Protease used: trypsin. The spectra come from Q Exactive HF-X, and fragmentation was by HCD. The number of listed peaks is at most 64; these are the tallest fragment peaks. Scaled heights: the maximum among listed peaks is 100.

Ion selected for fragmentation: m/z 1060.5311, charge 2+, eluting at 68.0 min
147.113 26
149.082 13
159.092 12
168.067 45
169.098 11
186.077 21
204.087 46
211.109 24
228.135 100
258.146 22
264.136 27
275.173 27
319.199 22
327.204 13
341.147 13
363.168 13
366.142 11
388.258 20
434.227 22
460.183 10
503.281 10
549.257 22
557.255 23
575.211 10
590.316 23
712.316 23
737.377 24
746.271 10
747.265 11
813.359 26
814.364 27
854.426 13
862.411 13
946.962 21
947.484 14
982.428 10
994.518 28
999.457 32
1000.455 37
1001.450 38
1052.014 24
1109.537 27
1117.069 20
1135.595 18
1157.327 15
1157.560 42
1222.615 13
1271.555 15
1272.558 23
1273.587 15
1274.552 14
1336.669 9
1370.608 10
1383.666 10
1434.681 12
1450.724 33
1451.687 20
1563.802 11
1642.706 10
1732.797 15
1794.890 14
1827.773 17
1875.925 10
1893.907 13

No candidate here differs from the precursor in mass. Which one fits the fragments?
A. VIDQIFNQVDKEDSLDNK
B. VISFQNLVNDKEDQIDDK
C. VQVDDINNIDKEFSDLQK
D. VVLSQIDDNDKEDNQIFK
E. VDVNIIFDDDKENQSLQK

(C)
The b and y ion matches total 1 for A, 1 for B, 18 for C, 1 for D and 4 for E.

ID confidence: 0.99
Ions assigned:
| m/z | ion |
|---|---|
| 228.14 | b2 |
| 1450.72 | y12 |
| 994.52 | y8 |
| 1109.54 | y9 |
| 275.17 | y2 |
| 147.11 | y1 |
| 737.38 | y6 |
| 1052.01 | precursor-NH3++ |
| 211.11 | b2-NH3 |
| 557.26 | b5 |
| 590.32 | y5 |
| 258.15 | y2-NH3 |
| 946.96 | y16++ |
| 388.26 | y3 |
| 1732.80 | b15 |
| 327.20 | b3 |
| 1222.62 | y10 |
| 1563.80 | y13 |
| 503.28 | y4 |
| 1875.93 | y16-NH3 |
| 1383.67 | b12 |
| 1336.67 | y11 |